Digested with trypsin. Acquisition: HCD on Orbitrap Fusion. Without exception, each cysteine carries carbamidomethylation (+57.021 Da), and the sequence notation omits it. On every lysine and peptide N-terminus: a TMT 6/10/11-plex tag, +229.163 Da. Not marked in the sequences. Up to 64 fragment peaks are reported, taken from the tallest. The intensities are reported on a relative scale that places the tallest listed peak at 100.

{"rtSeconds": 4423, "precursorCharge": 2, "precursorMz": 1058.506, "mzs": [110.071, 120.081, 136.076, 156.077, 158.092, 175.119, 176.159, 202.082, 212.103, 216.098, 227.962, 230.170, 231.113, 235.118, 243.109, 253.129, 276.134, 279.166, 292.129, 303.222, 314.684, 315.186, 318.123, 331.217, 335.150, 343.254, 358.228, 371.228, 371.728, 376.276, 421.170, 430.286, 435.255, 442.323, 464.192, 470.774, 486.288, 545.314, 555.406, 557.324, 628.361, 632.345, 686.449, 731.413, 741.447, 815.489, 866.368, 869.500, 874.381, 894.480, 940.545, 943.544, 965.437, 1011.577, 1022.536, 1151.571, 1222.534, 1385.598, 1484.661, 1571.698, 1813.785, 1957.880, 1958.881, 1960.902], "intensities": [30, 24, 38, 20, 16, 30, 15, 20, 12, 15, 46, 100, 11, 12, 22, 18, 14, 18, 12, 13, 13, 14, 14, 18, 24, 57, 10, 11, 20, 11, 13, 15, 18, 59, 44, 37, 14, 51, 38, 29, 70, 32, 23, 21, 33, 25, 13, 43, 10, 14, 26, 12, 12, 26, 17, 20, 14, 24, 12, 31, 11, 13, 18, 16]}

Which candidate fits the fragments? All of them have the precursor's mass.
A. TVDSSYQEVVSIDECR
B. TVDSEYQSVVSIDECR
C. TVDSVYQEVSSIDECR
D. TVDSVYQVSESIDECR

C - TVDSVYQEVSSIDECR.

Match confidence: confident
Explained peaks: {"imm Y": 136.076, "y1-17": 158.092, "y1": 175.119, "whole tag": 230.170, "a1": 303.222, "y2-17": 318.123, "b1": 331.217, "y2": 335.150, "internal YQE": 421.170, "b2": 430.286, "y3": 464.192, "b3": 545.314, "b4": 632.345, "b5": 731.413, "y7": 866.368, "b6": 894.480, "y8": 965.437, "b7": 1022.536, "b8": 1151.571, "y10": 1222.534, "y11": 1385.598, "y12": 1484.661, "y13": 1571.698}